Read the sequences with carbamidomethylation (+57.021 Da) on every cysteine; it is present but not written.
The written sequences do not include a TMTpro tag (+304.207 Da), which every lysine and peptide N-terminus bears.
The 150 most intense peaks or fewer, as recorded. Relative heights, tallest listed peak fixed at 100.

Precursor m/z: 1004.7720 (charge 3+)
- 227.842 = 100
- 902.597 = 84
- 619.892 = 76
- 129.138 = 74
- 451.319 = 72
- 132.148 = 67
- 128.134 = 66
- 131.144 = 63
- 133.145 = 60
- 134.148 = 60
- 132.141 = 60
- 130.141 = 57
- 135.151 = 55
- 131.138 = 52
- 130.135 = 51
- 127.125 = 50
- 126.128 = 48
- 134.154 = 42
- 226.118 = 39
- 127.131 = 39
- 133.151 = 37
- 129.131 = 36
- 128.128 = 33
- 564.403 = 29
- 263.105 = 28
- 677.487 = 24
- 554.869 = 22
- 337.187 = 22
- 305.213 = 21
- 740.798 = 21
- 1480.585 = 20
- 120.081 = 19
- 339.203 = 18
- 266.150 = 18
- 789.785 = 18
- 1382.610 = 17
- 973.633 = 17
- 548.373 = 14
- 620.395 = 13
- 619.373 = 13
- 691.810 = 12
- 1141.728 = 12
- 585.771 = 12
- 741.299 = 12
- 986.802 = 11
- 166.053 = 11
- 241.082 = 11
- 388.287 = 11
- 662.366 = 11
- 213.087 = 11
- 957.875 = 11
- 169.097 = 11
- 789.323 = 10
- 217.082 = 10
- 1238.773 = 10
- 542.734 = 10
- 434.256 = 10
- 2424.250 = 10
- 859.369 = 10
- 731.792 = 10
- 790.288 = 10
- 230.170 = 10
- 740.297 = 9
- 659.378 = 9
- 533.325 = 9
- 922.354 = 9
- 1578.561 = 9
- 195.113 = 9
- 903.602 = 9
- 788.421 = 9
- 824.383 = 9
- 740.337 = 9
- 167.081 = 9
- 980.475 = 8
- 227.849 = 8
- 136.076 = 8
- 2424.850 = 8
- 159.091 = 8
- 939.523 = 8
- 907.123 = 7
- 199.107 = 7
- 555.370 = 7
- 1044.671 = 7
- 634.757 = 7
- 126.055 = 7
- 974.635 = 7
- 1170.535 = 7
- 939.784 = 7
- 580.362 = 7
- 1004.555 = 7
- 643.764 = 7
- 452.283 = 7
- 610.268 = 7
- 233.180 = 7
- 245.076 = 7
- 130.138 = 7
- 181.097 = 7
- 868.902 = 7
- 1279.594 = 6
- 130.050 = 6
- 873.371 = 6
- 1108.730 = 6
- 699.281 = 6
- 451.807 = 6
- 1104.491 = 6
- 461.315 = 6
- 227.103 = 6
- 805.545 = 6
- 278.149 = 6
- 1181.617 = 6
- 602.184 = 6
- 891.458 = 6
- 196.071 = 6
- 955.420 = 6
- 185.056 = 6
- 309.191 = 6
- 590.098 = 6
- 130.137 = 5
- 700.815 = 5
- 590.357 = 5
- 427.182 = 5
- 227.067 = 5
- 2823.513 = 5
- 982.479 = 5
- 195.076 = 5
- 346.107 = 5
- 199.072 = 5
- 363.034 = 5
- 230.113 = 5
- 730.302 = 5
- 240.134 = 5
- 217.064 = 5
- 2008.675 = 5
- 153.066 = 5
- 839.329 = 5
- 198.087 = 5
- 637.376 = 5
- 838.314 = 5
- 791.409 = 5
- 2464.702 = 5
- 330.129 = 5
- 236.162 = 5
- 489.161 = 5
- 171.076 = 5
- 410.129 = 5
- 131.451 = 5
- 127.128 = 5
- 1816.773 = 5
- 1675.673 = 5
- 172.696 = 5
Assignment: RES[Phospho]ES[Phospho]ES[Phospho]DET[Phospho]PPAAPQLIK
Confidence: high, 85%
Other possibilities: -
Formula: C103[13C]14H196N26[15N]4O53P4 | Mass error: +2.5 ppm | Bonds covered: 11 of 18 | Source protein: H/ACA ribonucleoprotein complex subunit DKC1 (DKC1, O60832) | Protein positions: 449-467 | Protein's organism: Homo sapiens | Observed mass: 3011.294 Da | Stretches of unproven order: S3-T10
Labelled peaks: 902.597 = y5, 619.892 = y9(2+), 129.138 = reporter ion, 451.319 = y1, 132.148 = reporter ion, 128.134 = reporter ion, 131.144 = reporter ion, 133.145 = reporter ion, 134.148 = reporter ion, 132.141 = reporter ion, 130.141 = reporter ion, 135.151 = reporter ion, 131.138 = reporter ion, 130.135 = reporter ion, 127.125 = reporter ion, 126.128 = reporter ion, 134.154 = reporter ion, 127.131 = reporter ion, 133.151 = reporter ion, 129.131 = reporter ion, 128.128 = reporter ion, 564.403 = y2, 677.487 = y3, 337.187 = PPAA internal, 305.213 = intact tag, 339.203 = PQL internal, 266.150 = PPA internal, 973.633 = y6, 620.395 = y9(2+)+i, 1141.728 = y8, 1238.773 = y9, 542.734 = b6-H3PO4(2+), 659.378 = b3-H3PO4, 903.602 = y5+i, 788.421 = b4-H3PO4, 1044.671 = y7, 974.635 = y6+i, 452.283 = PQLI internal, 130.138 = reporter ion, 451.807 = y5(2+), 461.315 = b1, 805.545 = y4, 955.420 = b5-H3PO4, 130.137 = reporter ion, 590.357 = b2, 240.134 = PAA internal, 127.128 = reporter ion

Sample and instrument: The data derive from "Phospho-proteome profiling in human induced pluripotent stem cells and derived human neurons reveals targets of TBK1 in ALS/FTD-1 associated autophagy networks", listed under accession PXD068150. The sample is from Homo sapiens. The study identifies TBK1 phosphorylation targets linked to ALS/FTD by comparing isogenic induced pluripotent stem cell lines with different TBK1 genotypes, both as proliferating stem cells and as induced excitatory neurons. Samples were multiplexed with TMTpro 18-plex labels and analysed by phosphoproteomics normalised to protein abundance. The sample: method: TMTpro 18-plex, Orbitrap HCD MS2. Enzyme: trypsin. Peptide fragmentation: HCD.